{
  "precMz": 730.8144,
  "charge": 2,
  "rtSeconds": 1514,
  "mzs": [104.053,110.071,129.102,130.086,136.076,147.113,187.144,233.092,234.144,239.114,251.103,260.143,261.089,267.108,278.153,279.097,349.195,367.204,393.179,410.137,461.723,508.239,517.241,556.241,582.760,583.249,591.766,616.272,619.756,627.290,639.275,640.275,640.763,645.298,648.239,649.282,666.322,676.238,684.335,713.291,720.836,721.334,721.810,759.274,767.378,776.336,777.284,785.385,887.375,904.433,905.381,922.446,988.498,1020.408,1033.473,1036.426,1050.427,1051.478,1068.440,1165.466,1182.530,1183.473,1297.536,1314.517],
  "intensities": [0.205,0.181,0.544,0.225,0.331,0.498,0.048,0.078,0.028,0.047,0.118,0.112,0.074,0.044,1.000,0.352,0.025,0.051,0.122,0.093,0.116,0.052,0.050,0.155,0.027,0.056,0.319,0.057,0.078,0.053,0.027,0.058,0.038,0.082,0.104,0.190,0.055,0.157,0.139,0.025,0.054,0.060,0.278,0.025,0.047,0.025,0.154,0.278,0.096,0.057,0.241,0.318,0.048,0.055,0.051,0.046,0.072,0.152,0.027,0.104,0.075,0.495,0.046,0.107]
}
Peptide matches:
  YDMEHTKYDMK | very strong, 99%
Monoisotopic mass: 1459.6112 Da
Bond coverage: 10 of 10
Source protein: Uncharacterized protein (A0A7M7TCF4)
Organism: Nasonia vitripennis
Precursor neutral mass: 1459.614 Da
Marked peaks: 278.153: y2; 129.102: y1-H2O; 147.113: y1; 1183.473: b9; 279.097: b2; 136.076: immonium Y; 591.766: y9(2+); 922.446: y7; 721.810: p-H2O(2+); 785.385: y6; 905.381: b7; 130.086: y1-NH3; 104.053: immonium M; 649.282: y10(2+); 110.071: immonium H; 676.238: b5; 556.241: y4; 777.284: b6; 1051.478: y8; 684.335: y5; 393.179: y3; 251.103: a2; 461.723: y7(2+); 260.143: y2-H2O; 1314.517: b10; 648.239: a5; 1165.466: b9-H2O; 887.375: b7-H2O; 410.137: b3; 1182.530: y9; 261.089: b2-H2O; 1050.427: b8-H2O; 640.275: y10-H2O(2+); 904.433: y7-H2O; 583.249: y9-NH3(2+); 666.322: y5-H2O; 508.239: int. TKYD; 1033.473: y8-H2O; 517.241: y8-H2O(2+); 239.114: int. HT; 767.378: y6-H2O; 1297.536: y10; 267.108: int. EH; 640.763: y10-NH3(2+); 1068.440: b8; 582.760: y9-H2O(2+); 759.274: b6-H2O

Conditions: The sample was obtained from Nasonia vitripennis. enzyme=trypsin. For these measurements the instrument was Q Exactive HF.